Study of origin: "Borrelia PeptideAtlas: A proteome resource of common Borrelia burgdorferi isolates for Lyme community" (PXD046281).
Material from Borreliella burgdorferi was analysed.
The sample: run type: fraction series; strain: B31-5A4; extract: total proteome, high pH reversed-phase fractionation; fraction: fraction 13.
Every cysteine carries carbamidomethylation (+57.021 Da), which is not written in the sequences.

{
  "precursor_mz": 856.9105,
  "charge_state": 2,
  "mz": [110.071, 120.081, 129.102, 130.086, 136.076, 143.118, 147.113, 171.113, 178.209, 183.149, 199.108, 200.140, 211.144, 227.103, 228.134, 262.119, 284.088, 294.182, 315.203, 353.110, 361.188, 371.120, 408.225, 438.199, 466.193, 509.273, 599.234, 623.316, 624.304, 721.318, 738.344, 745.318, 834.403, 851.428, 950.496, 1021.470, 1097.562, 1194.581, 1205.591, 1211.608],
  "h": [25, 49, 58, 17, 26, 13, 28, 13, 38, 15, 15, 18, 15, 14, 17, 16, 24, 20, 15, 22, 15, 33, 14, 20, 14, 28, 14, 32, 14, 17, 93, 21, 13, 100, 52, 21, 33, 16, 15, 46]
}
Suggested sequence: EGDSLNFVINN[+0.9840]TNFK, tentative; EGDSLNFVIN[+0.9840]NTNFK, tentative
The site of the modification is ambiguous.
Neutral mass: 1711.806 Da
Annotation, assuming the first:
120.081 F immonium
129.102 y(1)-18
130.086 y(1)-17
147.113 y(1)
200.140 int(LN-28)
228.134 int(LN)
262.119 int(NF)
284.088 b(3)-18
294.182 y(2)
361.188 int(NFV)
371.120 b(4)-18
408.225 y(3)
509.273 y(4)
599.234 b(6)-17
624.304 y(5)
721.318 y(6)-17
738.344 y(6)
745.318 b(7)-18
834.403 y(7)-17
851.428 y(7)
950.496 y(8)
1097.562 y(9)
1194.581 y(10)-17
1211.608 y(10)